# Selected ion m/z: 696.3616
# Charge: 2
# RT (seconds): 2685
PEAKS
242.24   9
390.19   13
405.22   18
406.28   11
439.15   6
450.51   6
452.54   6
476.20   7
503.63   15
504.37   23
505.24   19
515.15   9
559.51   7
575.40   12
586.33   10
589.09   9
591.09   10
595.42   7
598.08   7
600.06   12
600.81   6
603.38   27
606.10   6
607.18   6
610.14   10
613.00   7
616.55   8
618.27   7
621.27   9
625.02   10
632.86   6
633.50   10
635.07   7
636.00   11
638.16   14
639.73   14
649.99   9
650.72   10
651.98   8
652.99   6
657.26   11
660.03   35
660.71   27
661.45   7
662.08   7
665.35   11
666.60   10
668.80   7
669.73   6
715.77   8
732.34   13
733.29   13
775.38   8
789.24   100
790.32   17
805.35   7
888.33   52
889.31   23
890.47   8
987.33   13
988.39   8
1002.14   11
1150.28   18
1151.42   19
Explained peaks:
* 390.19 = y3 +NTR
* 732.34 = y6 +DNI
* 789.24 = y7 +G
* 888.33 = y8 +V
* 987.33 = y9 +V
* 1150.28 = y10 +Y
* 242.24 = b2 +[+57.0215]-LA
* 405.22 = b3 +Y
* 504.37 = b4 +V
* 603.38 = b5 +V
* 660.03 = b6 +G
* 775.38 = b7 +D
* 476.20 = a4
* 790.32 = y7 13C
* 988.39 = y9 13C
Proposed sequence: [+57.0215]-LAYVVGDNINTR, probability 0.65
Neutral mass: 1390.709 Da

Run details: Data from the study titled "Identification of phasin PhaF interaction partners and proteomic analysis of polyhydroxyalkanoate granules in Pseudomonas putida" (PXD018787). Material from Pseudomonas putida KT2440 was analysed. Recorded for this sample: strain: KT2440; material: PHA granules; medium: M63 nitrogen-limited minimal medium with 15 mM sodium octanoate; time: 24 hours; extract: glycerol gradient granule isolation. The proteins were cleaved with trypsin. Mass spectrometer: LTQ Orbitrap Velos. Fragmentation method: CID. Fragment m/z values are accurate only to about 0.5.